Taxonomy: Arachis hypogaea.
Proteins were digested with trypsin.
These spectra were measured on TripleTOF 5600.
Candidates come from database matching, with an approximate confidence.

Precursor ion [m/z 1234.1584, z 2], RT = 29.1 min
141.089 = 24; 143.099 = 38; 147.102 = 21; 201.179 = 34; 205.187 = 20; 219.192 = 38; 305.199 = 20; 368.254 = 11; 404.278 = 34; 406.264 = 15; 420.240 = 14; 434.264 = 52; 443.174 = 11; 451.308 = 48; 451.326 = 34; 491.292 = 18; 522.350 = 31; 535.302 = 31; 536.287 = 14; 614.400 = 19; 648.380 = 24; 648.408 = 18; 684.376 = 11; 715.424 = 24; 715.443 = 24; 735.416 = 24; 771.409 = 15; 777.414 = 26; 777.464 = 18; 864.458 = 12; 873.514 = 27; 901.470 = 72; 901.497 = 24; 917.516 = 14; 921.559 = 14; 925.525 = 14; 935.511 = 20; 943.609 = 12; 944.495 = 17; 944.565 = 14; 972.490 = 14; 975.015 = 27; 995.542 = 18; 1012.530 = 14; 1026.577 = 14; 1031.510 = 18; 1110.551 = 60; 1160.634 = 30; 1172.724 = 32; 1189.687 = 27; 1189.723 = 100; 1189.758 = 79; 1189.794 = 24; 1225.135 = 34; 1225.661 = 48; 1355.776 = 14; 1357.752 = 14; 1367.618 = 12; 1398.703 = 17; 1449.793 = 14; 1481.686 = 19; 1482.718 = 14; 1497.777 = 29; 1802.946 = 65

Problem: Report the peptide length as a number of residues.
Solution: Peptide length = 16 residues.

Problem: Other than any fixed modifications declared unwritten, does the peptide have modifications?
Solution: Yes, the peptide has an iTRAQ 8-plex tag on the N-terminus and an iTRAQ 8-plex tag on K16.

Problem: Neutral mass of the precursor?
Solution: Using (m/z − 1.00728) × 2, the mass is 2466.302 Da.

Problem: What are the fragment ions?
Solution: b7 = 1110.551 | y1 = 451.326 | prec-H2O^2 = 1225.135 | b2 = 535.302 | y5 = 873.514 | b4 = 777.414 | b3 = 648.380 | y3 = 715.424 | b10 = 1481.686 | a1 = 406.264 | y9 = 1357.752 | b9 = 1367.618 | b5 = 864.458

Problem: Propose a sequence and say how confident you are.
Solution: (itraq8)-ETIESMDEQNLSATYK(itraq8)
Assignment confidence: near certain, 98%

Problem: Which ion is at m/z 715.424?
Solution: The ion at m/z 715.424 is y3, corresponding to the last 3 residues (TYK), charge 1+.

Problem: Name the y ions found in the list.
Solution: y1, y3, y5 and y9.

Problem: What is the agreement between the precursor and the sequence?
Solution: m/z calculated: 1234.1277. Resulting error: +24.8 ppm.

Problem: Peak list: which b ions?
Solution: b2, b3, b4, b5, b7, b9 and b10.